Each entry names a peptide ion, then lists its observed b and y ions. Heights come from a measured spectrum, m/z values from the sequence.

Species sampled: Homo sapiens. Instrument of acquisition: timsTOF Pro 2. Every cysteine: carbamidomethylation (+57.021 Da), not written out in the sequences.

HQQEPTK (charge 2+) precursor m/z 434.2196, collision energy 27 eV
- 345.2133; 1000 y3
- 394.1833; 831 b3
- 248.1605; 813 y2
- 523.2260; 593 b4
- 266.1248; 576 b2
- 730.3730; 390 y6
- 602.3144; 373 y5
- 721.3264; 186 b6
- 620.2787; 169 b5

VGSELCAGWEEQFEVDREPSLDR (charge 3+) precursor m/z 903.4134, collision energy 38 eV
- 486.2558; 1000 b5
- 373.1718; 940 b4
- 810.3867; 880 y13^2+
- 1111.9922; 836 y18^2+
- 646.2865; 821 b6
- 874.9080; 791 y14^2+
- 745.8654; 746 y12^2+
- 608.3018; 687 y10^2+
- 967.9476; 597 y15^2+
- 996.4583; 597 y16^2+
- 1031.9769; 507 y17^2+
- 996.9415; 448 b17^2+
- 681.8361; 418 y11^2+
- 490.2620; 403 y4
- 774.3451; 388 b8
- 717.3236; 328 b7
- 1168.5342; 313 y19^2+
- 716.3574; 179 y6
- 960.4244; 149 b9
- 1089.4669; 149 b10

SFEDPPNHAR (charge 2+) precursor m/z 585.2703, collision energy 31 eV
- 479.1772; 1000 b4
- 935.4330; 977 y8
- 364.1503; 814 b3
- 235.1077; 674 b2
- 691.3634; 558 y6
- 806.3904; 326 y7
- 383.2150; 256 y3
- 594.3107; 256 y5

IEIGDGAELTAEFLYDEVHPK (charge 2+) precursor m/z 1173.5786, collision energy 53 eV
- 785.3676; 1000 b8
- 480.2929; 869 y4
- 243.1339; 803 b2
- 528.2664; 705 b5
- 381.2245; 672 y3
- 898.4517; 623 b9
- 656.3250; 606 b7
- 413.2395; 590 b4
- 609.3355; 475 y5
- 724.3624; 459 y6
- 1000.5098; 377 y8
- 887.4258; 180 y7

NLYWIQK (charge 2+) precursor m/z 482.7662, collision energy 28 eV
- 574.3348; 1000 y4
- 737.3981; 863 y5
- 388.2554; 664 y3
- 275.1714; 405 y2
- 228.1343; 389 b2
- 577.2769; 328 b4
- 391.1976; 321 b3
- 850.4822; 267 y6

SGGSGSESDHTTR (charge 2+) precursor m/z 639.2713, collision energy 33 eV
- 716.3322; 1000 y6
- 514.2732; 833 y4
- 629.3002; 833 y5
- 433.1678; 667 b6
- 989.4283; 667 y9
- 649.2424; 548 b8
- 377.2143; 524 y3
- 845.3748; 286 y7
- 932.4068; 262 y8

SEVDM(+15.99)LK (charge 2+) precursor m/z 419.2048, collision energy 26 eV
- 621.3276; 1000 y5
- 217.0819; 330 b2
- 522.2592; 264 y4
- 407.2323; 228 y3
- 750.3702; 134 y6
- 260.1969; 123 y2

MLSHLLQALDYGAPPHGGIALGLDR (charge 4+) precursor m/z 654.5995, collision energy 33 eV
- 601.8356; 1000 y12^2+
- 665.8649; 479 y14^2+
- 582.3068; 265 b5
- 894.4866; 185 b8
- 747.3966; 182 y15^2+
- 804.9101; 179 y16^2+
- 637.3542; 176 y13^2+
- 553.3093; 164 y11^2+
- 412.2284; 161 b7^2+
- 447.7469; 161 b8^2+
- 460.2514; 161 y4
- 644.3726; 161 y6
- 695.3909; 158 b6
- 896.9706; 152 y18^2+
- 469.2228; 146 b4
- 504.7829; 140 y10^2+
- 871.4996; 134 y9
- 403.2299; 86 y3
- 814.4781; 74 y8
- 861.4521; 74 y17^2+
- 823.4495; 71 b7
- 1105.6113; 71 y11
- 573.3355; 65 y5
- 1008.5585; 33 y10
- 1017.5420; 33 y20^2+
- 561.8024; 30 b10^2+

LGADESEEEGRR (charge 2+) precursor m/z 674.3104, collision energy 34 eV
- 517.2841; 1000 y4
- 331.2201; 864 y2
- 862.4013; 712 y7
- 646.3267; 606 y5
- 357.1768; 409 b4
- 486.2195; 379 b5
- 573.2515; 333 b6
- 831.3367; 182 b8
- 991.4439; 167 y8
- 388.2415; 151 y3
- 775.3693; 151 y6

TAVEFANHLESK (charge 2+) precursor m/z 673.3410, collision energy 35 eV
- 234.1448; 1000 y2
- 1074.5215; 1000 y9
- 798.4105; 982 y7
- 272.1605; 821 b3
- 983.4945; 804 b9
- 613.3304; 768 y5
- 945.4789; 768 y8
- 727.3734; 661 y6
- 476.2715; 464 y4
- 1173.5898; 428 y10
- 401.2031; 375 b4
- 733.3515; 357 b7
- 548.2715; 196 b5
- 870.4105; 179 b8
- 1112.5371; 179 b10

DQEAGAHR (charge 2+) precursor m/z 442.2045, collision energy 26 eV
- 640.3162; 1000 y6
- 511.2736; 862 y5
- 383.2150; 632 y3
- 244.0928; 529 b2
- 440.2365; 506 y4
- 373.1354; 471 b3
- 444.1725; 471 b4
- 768.3748; 356 y7
- 312.1779; 345 y2
- 709.2900; 126 b7

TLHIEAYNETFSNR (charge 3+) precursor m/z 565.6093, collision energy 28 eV
- 523.2623; 1000 y4
- 624.3100; 664 y5
- 215.1390; 410 b2
- 942.4680; 373 b8
- 414.7162; 366 b7^2+
- 665.3617; 351 b6
- 376.1939; 343 y3
- 828.4250; 336 b7
- 615.7729; 291 y10^2+
- 333.1845; 269 b6^2+
- 594.3246; 254 b5
- 352.1979; 224 b3
- 753.3526; 202 y6
- 289.1619; 187 y2
- 465.2820; 187 b4
- 867.3955; 179 y7
- 1071.5105; 164 b9
- 740.8444; 75 y12^2+

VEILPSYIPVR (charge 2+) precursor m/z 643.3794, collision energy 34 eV
- 831.4723; 1000 y7
- 229.1183; 357 b2
- 342.2024; 226 b3
- 734.4196; 162 y6
- 647.3875; 108 y5
- 371.2401; 91 y3
- 455.2864; 76 b4
- 1057.6405; 73 y9
- 944.5564; 71 y8
- 484.3242; 56 y4